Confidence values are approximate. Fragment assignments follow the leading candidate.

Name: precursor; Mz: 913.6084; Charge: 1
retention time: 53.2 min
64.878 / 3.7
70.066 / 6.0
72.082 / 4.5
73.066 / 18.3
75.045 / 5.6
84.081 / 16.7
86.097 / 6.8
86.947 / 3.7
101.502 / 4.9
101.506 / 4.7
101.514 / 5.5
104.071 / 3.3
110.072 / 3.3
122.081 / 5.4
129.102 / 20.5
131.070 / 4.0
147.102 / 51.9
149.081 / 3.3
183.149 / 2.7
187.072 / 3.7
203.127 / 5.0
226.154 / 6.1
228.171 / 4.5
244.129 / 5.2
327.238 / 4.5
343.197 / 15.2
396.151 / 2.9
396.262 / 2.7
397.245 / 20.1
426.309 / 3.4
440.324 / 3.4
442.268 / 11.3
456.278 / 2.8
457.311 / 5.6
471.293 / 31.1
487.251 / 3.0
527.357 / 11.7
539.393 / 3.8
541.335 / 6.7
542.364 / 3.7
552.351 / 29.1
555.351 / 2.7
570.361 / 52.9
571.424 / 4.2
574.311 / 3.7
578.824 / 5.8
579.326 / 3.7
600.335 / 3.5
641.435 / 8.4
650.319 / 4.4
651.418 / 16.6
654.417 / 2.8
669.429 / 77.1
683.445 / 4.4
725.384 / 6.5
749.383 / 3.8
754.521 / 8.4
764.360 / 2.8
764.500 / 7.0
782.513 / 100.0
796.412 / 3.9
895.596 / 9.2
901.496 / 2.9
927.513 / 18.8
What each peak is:
72.082,immonium V
84.081,immonium K-NH3
86.097,immonium L/I
228.171,internal-VK
244.129,b2
327.238,internal-VKV
343.197,b3
426.309,internal-VKVV
440.324,internal-KVVI
442.268,internal-DVKV
471.293,b4
542.364,a5
552.351,b5-H2O
570.361,b5
571.424,y5
641.435,a6
651.418,b6-H2O
669.429,b6
754.521,a7
764.500,b7-H2O
782.513,b7
895.596,precursor-H2O
Proposed peptides:
1) KDVKVVIL (confidence 99%)
Mods: none | Elemental formula: C43H80N10O11 | Explained intensity: 59% | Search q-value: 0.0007 | Protein's organism: Homo sapiens | Stretches of unproven order: K1-D2

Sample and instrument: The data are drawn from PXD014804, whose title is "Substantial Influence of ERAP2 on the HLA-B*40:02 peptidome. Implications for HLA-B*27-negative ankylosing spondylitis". The sample material stems from Homo sapiens. The sample: strain: HMy2.C1R transfected with HLA-B*40:02; material: B lymphoblastoid cells; extract: HLA class I-bound peptides (W6/32 immunoaffinity, acid elution). Data were acquired on peptides that had not been treated with a protease. The peptide ions were fragmented by HCD; the mass spectrometer was Q Exactive.